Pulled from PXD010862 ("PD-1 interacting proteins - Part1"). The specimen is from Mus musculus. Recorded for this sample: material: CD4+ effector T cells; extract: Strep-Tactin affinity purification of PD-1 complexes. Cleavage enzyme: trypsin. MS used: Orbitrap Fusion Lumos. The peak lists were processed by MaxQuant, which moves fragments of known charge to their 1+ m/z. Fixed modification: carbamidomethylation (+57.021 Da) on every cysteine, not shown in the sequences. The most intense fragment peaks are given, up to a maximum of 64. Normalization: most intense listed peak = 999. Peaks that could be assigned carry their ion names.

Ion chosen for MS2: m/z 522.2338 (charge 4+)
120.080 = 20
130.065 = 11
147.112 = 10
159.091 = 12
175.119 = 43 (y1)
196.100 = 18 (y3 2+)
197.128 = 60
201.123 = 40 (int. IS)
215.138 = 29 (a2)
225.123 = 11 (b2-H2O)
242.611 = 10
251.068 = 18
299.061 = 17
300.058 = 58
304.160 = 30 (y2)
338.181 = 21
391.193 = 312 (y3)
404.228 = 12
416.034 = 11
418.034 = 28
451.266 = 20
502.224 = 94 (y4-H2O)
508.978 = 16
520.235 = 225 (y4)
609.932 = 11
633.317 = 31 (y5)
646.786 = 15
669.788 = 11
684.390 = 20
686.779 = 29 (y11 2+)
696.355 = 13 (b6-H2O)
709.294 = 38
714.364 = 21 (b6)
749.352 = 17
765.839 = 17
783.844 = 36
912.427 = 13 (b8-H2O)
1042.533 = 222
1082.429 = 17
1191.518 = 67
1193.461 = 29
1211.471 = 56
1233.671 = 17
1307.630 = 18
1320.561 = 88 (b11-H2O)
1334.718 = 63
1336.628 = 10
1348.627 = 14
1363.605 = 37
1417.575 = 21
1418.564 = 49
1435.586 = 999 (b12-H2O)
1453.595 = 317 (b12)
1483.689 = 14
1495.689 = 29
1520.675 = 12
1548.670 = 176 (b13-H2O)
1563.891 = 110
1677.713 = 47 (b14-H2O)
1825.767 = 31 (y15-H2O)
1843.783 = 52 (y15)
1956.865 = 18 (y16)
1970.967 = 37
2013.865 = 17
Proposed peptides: {"ELETQISELQEDLESER, carrying a calcium ion in place of two protons (+37.947 Da) at an undetermined site": "probable, 90%"}
Source protein: Myosin-9 (Myh9, Q8VDD5)
Residues: 1108-1124
Organism: Mus musculus